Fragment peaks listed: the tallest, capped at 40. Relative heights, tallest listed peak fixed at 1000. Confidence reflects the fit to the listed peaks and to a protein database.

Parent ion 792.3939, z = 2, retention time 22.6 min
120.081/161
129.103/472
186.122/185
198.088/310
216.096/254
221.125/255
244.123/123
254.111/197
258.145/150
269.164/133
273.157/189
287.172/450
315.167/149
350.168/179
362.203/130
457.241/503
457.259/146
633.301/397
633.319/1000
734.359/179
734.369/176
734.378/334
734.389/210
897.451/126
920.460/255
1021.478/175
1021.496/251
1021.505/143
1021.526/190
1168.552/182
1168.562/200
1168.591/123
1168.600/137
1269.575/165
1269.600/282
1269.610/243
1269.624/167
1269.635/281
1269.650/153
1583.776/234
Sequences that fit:
- ASGVTFTWTPSSGKSA | 99%
Share of listed intensity explained: 48%
Protein: Immunoglobulin heavy constant alpha 1 (IGHA1, P01876)
Residues: 155-170
Measured neutral mass: 1582.773 Da
Order not shown by the fragments: A1-G3, T7-W8, P10-S12, G13-A16
Assigned peaks:
362.203: y4
633.319: y7
734.369: y8
1021.496: y10
1168.562: y11
1269.610: y12
216.096: b3
315.167: b4
287.172: y3-18
198.088: b3-18
1583.776: p
258.145: internal-GVT
273.157: internal-SGK
350.168: internal-TFT
457.241: internal-PSSGK
120.081: imm. F

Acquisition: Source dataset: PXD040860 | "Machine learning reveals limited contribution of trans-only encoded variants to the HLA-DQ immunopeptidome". Derived from Homo sapiens. Conditions of this sample: run type: fraction series; strain: IHW09100; material: HLA-homozygous B lymphoblastoid cells; medium: RPMI with 15% fetal bovine serum and sodium pyruvate; extract: HLA-DQ-bound peptides (SPVL3 antibody affinity eluate); fraction: RP-HPLC fraction 21. Peptides analyzed as is, no protease digest. Mass spectrometer: TripleTOF 5600.